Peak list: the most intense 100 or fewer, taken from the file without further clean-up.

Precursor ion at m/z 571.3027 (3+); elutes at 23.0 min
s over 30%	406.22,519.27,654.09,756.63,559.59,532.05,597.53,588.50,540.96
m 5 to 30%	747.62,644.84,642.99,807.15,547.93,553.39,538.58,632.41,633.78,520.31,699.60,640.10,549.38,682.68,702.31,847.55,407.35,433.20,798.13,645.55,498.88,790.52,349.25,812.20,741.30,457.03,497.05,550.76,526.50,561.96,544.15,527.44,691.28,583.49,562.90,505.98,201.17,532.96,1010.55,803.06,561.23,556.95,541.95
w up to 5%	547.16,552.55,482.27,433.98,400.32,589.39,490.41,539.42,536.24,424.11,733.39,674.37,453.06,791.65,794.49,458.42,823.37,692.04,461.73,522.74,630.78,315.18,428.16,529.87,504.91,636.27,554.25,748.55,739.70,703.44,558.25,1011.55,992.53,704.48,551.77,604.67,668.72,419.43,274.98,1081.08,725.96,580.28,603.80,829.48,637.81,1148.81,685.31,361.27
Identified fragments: [(406.22, "y4"), (519.27, "y5"), (654.09, "b12^2+"), (756.63, "y14^2+"), (532.05, "b10-H2O^2+"), (597.53, "b11^2+"), (588.50, "b11-H2O^2+"), (540.96, "b10^2+"), (747.62, "y14-H2O^2+"), (644.84, "b12-H2O^2+"), (642.99, "y12^2+"), (807.15, "y15^2+"), (538.58, "y15^3+"), (632.41, "y6"), (633.78, "y12-H2O^2+"), (520.31, "y5 isotope"), (699.60, "y13^2+"), (682.68, "b13^2+"), (702.31, "b6"), (847.55, "y9"), (407.35, "y4 isotope"), (433.20, "b7^2+"), (798.13, "y15-H2O^2+"), (790.52, "y8"), (349.25, "y3"), (201.17, "b2"), (1010.55, "y10"), (733.39, "y7"), (791.65, "y8 isotope"), (461.73, "b8^2+"), (315.18, "b3"), (703.44, "b6 isotope"), (1011.55, "y10 isotope"), (725.96, "b14^2+"), (685.31, "b6-NH3")]
Top candidate: VTNIHHYGGTILGSSR (confidence 99%)
Modified residues: none
Calculated monoisotopic mass: 1710.8802 Da
Cleavages seen: 13 of 15
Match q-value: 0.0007

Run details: Sample origin: Trypanosoma brucei. Conditions of this sample: material: cell lysate; treatment: affinity pull-down with TbUMSBP2 bait; extract: high-salt eluate, SDS-PAGE gel band, tryptic digest. Digestion of the proteins employed trypsin. Mass spectrometer LTQ Orbitrap, fragmentation CID. MS2 resolution: low (0.5 m/z tolerance).